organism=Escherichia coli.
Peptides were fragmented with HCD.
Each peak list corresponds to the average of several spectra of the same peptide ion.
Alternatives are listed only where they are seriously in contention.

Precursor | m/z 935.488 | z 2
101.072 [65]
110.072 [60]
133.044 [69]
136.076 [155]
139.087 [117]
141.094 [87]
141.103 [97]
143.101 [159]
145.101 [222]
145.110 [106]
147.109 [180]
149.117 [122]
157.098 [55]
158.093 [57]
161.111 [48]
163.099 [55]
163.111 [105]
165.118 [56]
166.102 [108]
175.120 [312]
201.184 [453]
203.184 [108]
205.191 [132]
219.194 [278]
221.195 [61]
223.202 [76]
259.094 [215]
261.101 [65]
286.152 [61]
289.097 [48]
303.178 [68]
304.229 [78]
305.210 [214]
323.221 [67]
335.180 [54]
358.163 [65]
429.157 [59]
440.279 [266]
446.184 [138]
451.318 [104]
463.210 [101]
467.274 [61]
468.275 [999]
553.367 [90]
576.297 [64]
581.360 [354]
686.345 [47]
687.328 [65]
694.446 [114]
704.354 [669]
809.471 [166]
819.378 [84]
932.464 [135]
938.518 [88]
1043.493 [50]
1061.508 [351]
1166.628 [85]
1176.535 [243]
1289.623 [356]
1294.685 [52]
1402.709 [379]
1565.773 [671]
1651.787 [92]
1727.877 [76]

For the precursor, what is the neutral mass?
1868.961 Da, obtained as 2 × (m/z − 1.00728).

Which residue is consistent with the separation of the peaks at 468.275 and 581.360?
They sit 113.085 apart, and that matches leucine or isoleucine (L/I) (residue mass 113.084).

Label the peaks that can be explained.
{"468.275": "b1", "704.354": "y5", "1402.709": "y11", "1289.623": "y10", "581.360": "b2", "1061.508": "y8", "175.120": "y1", "440.279": "a1", "1176.535": "y9", "305.210": "whole tag", "809.471": "b4", "136.076": "immonium Y", "446.184": "y3-NH3", "932.464": "y7", "694.446": "b3", "463.210": "y3", "553.367": "a2", "938.518": "b5", "1166.628": "b7", "819.378": "y6", "133.044": "immonium C(cam)", "303.178": "y2", "101.072": "immonium Q", "358.163": "internal-IDE", "261.101": "internal-C[Carbamidomethyl]Q-CO", "687.328": "y5-NH3", "576.297": "y4", "286.152": "y2-NH3", "158.093": "y1-NH3", "1294.685": "b8", "1043.493": "y8-H2O", "289.097": "internal-C[Carbamidomethyl]Q"}

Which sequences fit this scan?
[iTRAQ8plex]-YIIDELDQIC[Carbamidomethyl]QR - high

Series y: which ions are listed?
y1, y2, y3, y4, y5, y6, y7, y8, y9, y10 and y11.

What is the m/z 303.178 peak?
At m/z 303.178: y2, corresponding to the last 2 residues (QR), charge 1+.

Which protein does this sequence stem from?
UPF0325 protein YaeH (yaeH, P62768), residues 78 to 89.